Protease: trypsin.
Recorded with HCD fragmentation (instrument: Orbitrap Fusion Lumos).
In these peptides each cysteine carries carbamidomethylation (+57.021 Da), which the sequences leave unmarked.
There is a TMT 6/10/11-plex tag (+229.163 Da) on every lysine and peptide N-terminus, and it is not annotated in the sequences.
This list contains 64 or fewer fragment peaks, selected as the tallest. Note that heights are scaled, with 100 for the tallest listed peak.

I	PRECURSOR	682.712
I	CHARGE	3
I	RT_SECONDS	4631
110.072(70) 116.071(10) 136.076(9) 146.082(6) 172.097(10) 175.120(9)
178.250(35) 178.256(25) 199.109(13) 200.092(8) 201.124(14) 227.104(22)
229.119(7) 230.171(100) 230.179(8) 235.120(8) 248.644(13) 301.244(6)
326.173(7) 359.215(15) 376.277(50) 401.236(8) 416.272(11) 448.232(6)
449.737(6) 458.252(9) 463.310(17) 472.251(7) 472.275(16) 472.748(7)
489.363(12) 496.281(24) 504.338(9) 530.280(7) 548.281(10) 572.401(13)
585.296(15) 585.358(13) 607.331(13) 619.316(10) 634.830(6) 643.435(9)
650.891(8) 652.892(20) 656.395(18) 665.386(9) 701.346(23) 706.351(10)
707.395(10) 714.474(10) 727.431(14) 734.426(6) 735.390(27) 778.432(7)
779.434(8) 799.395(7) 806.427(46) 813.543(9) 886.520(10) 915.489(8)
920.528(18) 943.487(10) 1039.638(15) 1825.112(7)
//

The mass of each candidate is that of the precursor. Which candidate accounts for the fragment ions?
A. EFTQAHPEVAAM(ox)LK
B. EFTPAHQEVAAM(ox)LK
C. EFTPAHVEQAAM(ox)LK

Candidate A. Matched fragment ions of the b and y series: 10 for A, 6 for B and 5 for C.

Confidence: 0.99
Identified fragments: 110.072 (immonium H); 230.171 (intact tag); 326.173 (internal-PEV); 359.215 (b1); 376.277 (y1); 472.251 (b6^2); 472.748 (b6^2 13C); 489.363 (y2); 572.401 (y3-CH4SO); 585.296 (b8^2); 607.331 (b3); 634.830 (b9^2); 643.435 (y4-CH4SO); 707.395 (a4); 714.474 (y5-CH4SO); 735.390 (b4); 778.432 (a5); 806.427 (b5); 813.543 (y6-CH4SO); 915.489 (a6); 943.487 (b6); 1039.638 (y8-CH4SO)